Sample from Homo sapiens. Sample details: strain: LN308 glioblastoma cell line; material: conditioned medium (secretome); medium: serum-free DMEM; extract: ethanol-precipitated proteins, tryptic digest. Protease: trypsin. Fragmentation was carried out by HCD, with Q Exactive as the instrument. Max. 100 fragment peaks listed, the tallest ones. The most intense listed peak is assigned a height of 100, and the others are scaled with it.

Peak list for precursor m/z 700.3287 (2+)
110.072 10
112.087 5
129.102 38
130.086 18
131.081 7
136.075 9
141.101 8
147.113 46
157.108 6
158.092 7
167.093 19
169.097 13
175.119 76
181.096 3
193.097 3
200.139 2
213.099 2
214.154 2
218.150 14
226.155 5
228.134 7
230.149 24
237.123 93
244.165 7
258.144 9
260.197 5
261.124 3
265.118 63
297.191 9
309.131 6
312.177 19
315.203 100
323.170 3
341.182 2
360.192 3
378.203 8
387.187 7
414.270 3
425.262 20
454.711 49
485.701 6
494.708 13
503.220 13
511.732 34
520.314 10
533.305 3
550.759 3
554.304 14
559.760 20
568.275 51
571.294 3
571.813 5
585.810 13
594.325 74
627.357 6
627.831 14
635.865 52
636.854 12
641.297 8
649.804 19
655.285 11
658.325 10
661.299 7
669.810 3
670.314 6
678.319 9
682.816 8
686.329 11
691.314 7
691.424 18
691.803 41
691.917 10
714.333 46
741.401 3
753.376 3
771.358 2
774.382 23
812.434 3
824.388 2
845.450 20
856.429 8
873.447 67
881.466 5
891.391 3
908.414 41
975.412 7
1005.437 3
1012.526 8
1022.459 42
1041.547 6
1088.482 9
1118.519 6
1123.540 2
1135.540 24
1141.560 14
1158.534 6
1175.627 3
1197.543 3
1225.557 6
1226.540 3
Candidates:
  TYLNH(+57.02)C(+57.02)ELHR (fairly high)
PTMs: carbamidomethylation on H5 and carbamidomethylation on C6; Chemical formula: C59H90N20O18S; Bonds covered: 9 of 9; Source protein: Follistatin-related protein 1 (FSTL1, Q12841); Residues: 72-81; Taxon: Homo sapiens; Measured neutral mass: 1398.643 Da
Interpreted peaks: 110.072 Imm-H; 112.087 Imm-R-NH3; 136.075 Imm-Y; 157.108 y1-H2O; 158.092 y1-NH3; 175.119 y1; 200.139 int. LN-CO; 228.134 int. LN; 237.123 a2; 265.118 b2; 309.131 int. NH(+57.02); 312.177 y2; 360.192 b3-H2O; 378.203 b3; 425.262 y3; 454.711 y6++; 503.220 y7-NH3++; 511.732 y7++; 554.304 y4; 559.760 y8-NH3++; 568.275 y8++; 641.297 y9-NH3++; 649.804 y9++; 658.325 a5; 686.329 b5; 714.333 y5; 891.391 y6-NH3; 908.414 y6; 1005.437 y7-NH3; 1022.459 y7; 1088.482 b8; 1118.519 y8-NH3; 1135.540 y8